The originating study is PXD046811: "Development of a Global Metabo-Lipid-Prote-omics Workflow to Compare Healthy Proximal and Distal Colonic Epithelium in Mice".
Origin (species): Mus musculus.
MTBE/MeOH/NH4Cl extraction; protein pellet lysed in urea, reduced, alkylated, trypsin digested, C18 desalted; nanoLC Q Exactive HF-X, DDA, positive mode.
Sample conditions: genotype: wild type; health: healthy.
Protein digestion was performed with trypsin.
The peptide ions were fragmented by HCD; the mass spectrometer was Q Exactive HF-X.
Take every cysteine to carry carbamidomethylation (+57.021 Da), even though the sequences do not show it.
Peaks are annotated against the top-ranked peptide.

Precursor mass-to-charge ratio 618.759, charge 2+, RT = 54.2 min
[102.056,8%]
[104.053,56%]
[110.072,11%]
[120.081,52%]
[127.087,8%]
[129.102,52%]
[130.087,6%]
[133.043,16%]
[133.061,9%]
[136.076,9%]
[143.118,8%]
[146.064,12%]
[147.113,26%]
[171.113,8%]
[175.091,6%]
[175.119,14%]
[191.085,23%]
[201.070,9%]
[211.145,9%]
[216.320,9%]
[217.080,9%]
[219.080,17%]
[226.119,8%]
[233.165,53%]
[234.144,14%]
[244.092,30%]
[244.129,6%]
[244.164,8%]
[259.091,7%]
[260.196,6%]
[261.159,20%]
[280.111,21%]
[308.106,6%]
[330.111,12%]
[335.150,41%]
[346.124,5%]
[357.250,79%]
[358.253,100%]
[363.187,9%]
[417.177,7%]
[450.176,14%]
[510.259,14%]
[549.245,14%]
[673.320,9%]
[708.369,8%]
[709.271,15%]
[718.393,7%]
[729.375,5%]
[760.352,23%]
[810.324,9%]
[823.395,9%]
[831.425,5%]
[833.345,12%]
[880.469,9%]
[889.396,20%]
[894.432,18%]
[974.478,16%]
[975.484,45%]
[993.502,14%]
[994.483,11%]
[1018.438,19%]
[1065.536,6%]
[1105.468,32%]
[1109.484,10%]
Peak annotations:
mz,ion
147.113,y1 +K
234.144,y2 +S
363.187,y3 +E
510.259,y4 +F
673.320,y5 +Y
760.352,y6 +S
889.396,y7 +E
1018.438,y8 +E
1105.468,y9 +S
219.080,b2 +MS
129.102,y1-H2O
130.087,y1-NH3
201.070,b2-H2O
330.111,b3-H2O
191.085,a2
346.124,int. SEE
102.056,imm. E
104.053,imm. M
120.081,imm. F
136.076,imm. Y
Peptide call: MSEESYFESK
Probability correct: 0.99
Modified residues: none; Formula: C53H77N11O21S; From protein: Isoform ZAKbeta of Mitogen-activated protein kinase kinase kinase 20 (Map3k20, Q9ESL4-2); Taxon: Mus musculus; Neutral mass: 1235.503 Da; Residues whose order the peaks leave open: none
Likely interfering peptide: CFDKFCANTCVDCR/3 at m/z 618.25, with y1 175.119, b2 308.106, y2 335.150, y3 450.176, y4 549.245, y5 709.271, y6 810.324